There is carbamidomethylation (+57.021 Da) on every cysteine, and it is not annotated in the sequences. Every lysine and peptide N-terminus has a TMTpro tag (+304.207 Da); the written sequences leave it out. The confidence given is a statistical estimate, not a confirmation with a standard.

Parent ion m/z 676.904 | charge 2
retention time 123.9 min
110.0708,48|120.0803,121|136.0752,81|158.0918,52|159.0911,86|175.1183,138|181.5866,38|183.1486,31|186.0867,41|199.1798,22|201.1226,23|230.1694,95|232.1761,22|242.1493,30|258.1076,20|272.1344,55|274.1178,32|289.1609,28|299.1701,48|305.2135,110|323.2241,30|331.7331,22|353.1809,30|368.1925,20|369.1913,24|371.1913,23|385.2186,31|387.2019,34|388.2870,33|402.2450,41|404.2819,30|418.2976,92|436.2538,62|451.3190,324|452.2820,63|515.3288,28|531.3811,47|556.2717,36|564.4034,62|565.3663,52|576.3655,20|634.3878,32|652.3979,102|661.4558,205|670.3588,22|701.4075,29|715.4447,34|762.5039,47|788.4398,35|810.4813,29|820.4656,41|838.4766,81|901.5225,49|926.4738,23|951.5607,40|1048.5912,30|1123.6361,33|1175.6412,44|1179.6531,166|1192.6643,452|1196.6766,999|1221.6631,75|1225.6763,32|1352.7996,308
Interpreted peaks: 175.1183 (y1 +R), 289.1609 (y2 +N), 402.2450 (y3 +L), 515.3288 (y4 +I), 701.4075 (y5 +W), 788.4398 (y6 +S), 901.5225 (y7 +L), 452.2820 (b1 +F), 565.3663 (b2 +L), 652.3979 (b3 +S), 838.4766 (b4 +W), 951.5607 (b5 +I), 158.0918 (y1-NH3), 272.1344 (y2-NH3), 385.2186 (y3-NH3), 634.3878 (b3-H2O), 820.4656 (b4-H2O), 810.4813 (a4), 1352.7996 (p), 369.1913 (LSW-H2O internal), 387.2019 (LSW internal), 120.0803 (immonium F), 159.0911 (immonium W), 305.2135 (tag ion)
Assignment: FLSWILNR
Reliability: 99%
Molecular formula: C59[13C]7H102N14[15N]2O14; Explained intensity: 31%; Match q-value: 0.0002

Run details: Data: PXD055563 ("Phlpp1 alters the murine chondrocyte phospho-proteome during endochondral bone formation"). Species: Mus musculus. The sample: material: chondrocytes; extract: total protein (unenriched); fraction: 12. The protease here was trypsin. For these measurements the instrument was Orbitrap Fusion Lumos.